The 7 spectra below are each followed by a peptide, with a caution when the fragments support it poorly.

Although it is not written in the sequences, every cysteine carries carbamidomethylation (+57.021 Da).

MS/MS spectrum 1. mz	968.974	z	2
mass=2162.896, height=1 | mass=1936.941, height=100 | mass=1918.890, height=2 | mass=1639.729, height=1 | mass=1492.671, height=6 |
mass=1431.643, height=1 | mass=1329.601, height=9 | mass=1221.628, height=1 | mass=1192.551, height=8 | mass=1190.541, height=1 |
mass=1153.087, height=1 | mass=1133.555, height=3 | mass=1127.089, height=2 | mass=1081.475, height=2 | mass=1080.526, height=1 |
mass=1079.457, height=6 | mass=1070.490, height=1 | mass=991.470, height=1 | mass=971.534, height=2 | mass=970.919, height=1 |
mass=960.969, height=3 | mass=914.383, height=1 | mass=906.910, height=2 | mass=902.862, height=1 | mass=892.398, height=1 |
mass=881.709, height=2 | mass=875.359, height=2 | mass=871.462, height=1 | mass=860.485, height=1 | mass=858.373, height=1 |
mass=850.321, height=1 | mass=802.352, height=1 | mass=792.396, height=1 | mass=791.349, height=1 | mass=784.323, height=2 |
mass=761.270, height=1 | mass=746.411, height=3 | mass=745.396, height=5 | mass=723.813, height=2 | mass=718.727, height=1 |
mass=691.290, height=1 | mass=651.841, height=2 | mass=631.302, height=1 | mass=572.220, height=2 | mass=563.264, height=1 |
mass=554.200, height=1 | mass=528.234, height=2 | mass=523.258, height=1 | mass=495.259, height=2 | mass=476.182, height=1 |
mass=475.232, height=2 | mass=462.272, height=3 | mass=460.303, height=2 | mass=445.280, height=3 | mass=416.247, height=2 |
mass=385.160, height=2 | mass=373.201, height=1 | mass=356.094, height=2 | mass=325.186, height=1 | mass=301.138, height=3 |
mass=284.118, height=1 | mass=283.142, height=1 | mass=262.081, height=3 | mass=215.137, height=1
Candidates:
- AIIFYHICDIELCNR - good, 90%
Chemical formula: C86H133N23O24S2
Bond coverage: 6 of 14
Source protein: Predicted gene 1096 (Gm1096, A0ABA7IXB7)
Organism: Mus musculus
Assigned peaks: 1079.457: y8; 1192.551: y9; 1329.601: y10; 1492.671: y11; 1639.729: y12; 445.280: b4; 745.396: b6; 1133.555: b9; 1936.941: prec

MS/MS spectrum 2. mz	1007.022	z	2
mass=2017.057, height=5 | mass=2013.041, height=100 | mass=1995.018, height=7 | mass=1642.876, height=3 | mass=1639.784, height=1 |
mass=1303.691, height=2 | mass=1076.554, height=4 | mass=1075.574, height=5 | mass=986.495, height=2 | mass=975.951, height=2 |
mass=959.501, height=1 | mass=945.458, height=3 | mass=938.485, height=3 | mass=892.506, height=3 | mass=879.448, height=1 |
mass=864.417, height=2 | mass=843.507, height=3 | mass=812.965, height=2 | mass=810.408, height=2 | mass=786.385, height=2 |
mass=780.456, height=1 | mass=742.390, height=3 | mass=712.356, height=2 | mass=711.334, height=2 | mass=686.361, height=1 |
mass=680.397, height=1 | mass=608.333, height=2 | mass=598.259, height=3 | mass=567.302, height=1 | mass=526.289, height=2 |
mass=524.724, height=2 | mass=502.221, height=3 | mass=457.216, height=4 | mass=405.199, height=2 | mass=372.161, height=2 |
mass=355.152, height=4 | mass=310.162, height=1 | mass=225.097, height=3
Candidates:
- FSHPEIVQLVSELETER - good, 90%
Chemical formula: C89H141N23O30
Bond coverage: 6 of 16
Source protein: 5'-deoxynucleotidase HDDC2 (Hddc2, Q3SXD3)
Organism: Mus musculus
Assigned peaks: 1075.574: y9; 372.161: b3; 598.259: b5; 711.334: b6; 810.408: b7; 938.485: b8; 526.289: b9²⁺; 945.458: y8-NH3; 567.302: b10-NH3²⁺

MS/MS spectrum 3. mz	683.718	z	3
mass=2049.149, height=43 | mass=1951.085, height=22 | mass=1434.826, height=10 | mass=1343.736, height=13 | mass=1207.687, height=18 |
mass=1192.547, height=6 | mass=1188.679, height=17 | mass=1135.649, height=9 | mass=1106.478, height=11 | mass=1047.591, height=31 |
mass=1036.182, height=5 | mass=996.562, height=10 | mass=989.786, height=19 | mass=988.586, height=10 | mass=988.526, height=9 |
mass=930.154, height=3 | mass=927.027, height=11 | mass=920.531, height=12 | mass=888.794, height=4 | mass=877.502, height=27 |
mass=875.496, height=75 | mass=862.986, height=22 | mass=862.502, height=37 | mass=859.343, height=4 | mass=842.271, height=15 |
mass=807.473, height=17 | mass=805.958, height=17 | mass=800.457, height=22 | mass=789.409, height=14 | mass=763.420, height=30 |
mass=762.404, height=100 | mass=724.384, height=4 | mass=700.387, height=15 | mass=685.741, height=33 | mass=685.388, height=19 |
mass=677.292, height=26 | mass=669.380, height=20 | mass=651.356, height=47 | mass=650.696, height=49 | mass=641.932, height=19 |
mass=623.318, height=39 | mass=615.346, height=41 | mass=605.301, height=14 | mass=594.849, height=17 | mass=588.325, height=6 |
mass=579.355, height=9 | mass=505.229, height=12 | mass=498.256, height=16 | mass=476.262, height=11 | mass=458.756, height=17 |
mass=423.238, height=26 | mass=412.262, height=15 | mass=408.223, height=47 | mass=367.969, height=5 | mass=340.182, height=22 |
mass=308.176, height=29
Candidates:
- VPELPVAHAFLLFPTIER - firm, 99%
Chemical formula: C99H153N23O24
Bond coverage: 10 of 17
Source protein: Lipid droplet-associated hydrolase (Ldah, A0AAR0Q0P9)
Organism: Mus musculus
Assigned peaks: 615.346: y5; 308.176: y5²⁺; 762.404: y6; 875.496: y7; 988.586: y8; 1135.649: y9; 1343.736: y11; 805.958: y14²⁺; 862.502: y15²⁺; 927.027: y16²⁺; 650.696: y17³⁺; 1434.826: b13; 1188.679: y10-H2O; 594.849: y10-H2O²⁺; 2049.149: prec; 476.262: int(PVAHA)

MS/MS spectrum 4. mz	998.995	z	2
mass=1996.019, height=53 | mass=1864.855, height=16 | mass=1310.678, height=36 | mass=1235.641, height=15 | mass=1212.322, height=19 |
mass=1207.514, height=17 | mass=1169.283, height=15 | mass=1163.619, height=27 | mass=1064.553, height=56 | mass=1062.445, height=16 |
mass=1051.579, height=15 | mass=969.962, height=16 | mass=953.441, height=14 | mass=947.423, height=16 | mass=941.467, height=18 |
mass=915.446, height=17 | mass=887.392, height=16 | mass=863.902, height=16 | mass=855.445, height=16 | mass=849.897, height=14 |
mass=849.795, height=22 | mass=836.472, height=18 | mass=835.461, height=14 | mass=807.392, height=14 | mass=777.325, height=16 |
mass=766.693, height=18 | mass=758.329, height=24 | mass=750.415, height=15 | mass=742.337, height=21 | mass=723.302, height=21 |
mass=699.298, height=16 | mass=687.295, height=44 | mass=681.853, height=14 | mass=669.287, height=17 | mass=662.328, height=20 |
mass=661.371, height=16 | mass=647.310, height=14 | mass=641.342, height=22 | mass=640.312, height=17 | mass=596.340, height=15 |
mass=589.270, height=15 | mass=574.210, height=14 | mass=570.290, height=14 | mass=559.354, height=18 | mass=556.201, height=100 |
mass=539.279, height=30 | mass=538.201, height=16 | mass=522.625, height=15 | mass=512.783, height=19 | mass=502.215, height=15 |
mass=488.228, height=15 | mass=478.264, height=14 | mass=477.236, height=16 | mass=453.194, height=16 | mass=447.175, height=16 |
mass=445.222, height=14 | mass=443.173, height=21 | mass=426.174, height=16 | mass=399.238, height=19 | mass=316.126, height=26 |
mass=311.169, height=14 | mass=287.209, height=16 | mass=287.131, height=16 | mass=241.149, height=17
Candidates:
- EWEELFVNNNYLATVR - good, 90%
Chemical formula: C91H133N23O28
Bond coverage: 7 of 15
Assigned peaks: 559.354: y5; 836.472: y7; 1064.553: y9; 1163.619: y10; 1310.678: y11; 316.126: b2; 574.210: b4; 687.295: b5; 556.201: b4-H2O; 669.287: b5-H2O

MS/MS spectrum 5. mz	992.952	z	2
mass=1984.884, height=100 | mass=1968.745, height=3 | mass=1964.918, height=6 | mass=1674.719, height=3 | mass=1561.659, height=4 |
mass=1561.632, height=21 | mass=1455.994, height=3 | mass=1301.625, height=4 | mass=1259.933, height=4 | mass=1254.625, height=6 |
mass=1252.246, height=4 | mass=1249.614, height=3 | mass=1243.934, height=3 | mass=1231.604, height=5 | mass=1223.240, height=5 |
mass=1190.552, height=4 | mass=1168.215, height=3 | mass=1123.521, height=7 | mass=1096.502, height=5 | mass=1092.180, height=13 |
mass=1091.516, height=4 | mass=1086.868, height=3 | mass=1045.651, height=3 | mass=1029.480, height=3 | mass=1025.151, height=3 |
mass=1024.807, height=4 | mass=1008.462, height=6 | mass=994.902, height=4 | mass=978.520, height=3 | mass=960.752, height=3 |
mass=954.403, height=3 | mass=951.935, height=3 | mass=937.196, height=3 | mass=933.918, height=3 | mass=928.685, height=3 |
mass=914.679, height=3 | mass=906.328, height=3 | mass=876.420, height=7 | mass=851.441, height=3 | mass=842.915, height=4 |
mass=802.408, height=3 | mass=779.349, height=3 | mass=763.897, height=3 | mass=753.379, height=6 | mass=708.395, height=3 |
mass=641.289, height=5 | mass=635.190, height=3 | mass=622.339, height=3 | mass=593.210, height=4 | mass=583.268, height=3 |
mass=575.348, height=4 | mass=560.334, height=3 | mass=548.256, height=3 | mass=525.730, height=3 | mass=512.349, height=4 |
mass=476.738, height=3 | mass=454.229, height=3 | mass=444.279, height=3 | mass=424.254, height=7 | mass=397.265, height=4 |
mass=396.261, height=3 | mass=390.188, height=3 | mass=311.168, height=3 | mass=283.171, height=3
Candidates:
- GPGVLPWGTLDEDDDEGGR - tentative, 60%
- something unlisted - tentative, 40%
Assigned peaks: 1561.632: y14; 1674.719: y15; 311.168: b4; 424.254: b5; 396.261: a5; 1984.884: prec

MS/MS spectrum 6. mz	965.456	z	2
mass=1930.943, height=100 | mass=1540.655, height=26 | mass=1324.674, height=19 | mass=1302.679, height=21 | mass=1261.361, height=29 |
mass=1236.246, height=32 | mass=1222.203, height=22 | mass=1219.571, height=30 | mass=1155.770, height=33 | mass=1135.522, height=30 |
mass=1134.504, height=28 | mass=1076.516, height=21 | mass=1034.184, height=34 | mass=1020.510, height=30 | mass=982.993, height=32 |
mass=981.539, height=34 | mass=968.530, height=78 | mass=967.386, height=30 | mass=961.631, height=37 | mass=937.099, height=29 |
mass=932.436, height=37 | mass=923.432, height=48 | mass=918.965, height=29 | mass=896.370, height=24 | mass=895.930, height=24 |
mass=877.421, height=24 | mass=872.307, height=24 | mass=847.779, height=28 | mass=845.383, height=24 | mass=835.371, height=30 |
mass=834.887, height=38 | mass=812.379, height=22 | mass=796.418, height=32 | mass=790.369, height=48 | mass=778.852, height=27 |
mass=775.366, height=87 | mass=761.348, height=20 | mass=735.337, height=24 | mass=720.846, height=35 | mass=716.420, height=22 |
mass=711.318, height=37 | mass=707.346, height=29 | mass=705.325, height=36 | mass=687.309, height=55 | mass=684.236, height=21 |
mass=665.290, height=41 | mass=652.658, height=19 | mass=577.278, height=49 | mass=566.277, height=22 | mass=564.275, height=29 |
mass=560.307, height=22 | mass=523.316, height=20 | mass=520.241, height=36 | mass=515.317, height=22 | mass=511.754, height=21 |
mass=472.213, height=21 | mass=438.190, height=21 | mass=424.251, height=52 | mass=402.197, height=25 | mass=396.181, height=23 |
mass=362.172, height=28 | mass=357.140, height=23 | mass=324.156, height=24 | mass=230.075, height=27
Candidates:
- [Gln->pyro-Glu]-QANVSEVMGPVEAAPEYR - tentative, 55%
- DVFASYLNSNIQSPSMR as its M+1 isotope - speculative, 15%
- something unlisted - speculative, 30%
The evidence is split between these peptides.
Assigned peaks (first sequence): 564.275: y4; 1219.571: y11; 396.181: b4; 711.318: b7

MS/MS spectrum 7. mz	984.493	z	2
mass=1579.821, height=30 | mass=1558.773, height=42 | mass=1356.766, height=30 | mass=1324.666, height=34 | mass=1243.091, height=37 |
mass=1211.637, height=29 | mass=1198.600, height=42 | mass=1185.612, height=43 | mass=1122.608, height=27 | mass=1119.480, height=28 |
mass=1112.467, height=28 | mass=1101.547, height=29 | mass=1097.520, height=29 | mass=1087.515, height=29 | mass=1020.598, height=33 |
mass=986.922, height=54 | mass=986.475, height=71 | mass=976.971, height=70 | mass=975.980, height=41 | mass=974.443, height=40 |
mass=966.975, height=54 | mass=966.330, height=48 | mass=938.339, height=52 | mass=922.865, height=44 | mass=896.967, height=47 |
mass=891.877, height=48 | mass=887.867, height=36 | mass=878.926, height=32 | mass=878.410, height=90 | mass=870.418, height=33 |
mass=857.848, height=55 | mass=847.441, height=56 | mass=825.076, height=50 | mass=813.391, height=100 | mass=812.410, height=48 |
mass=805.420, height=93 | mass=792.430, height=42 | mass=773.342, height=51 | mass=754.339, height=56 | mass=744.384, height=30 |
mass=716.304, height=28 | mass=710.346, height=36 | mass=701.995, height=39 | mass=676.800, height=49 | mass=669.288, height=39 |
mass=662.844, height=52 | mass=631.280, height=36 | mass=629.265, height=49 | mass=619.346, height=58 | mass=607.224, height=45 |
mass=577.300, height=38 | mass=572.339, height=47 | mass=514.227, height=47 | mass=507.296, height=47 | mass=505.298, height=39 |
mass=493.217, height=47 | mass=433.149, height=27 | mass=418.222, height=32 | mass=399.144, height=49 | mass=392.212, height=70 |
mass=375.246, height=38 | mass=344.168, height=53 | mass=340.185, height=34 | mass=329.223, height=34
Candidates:
- LVSAGTDGAVYEWNLSTGK - good, 90%
Chemical formula: C87H134N22O30
Bond coverage: 7 of 18
Source protein: Cilia- and flagella-associated protein 57 (Cfap57, Q9D180)
Organism: Mus musculus
Assigned peaks: 392.212: y4; 505.298: y5; 619.346: y6; 805.420: y7; 1097.520: y9; 1324.666: y12; 878.410: y17²⁺; 1558.773: b15-H2O; 975.980: prec-NH3²⁺

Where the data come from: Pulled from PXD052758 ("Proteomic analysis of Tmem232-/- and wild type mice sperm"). Taxonomy: Mus musculus. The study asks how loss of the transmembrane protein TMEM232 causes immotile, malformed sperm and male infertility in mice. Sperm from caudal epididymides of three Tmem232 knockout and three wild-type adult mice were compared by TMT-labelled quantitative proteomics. Cleavage enzyme: trypsin. MS/MS acquired on timsTOF Pro. Multiply charged fragments may be listed at their singly charged m/z, since the data were charge-deconvoluted.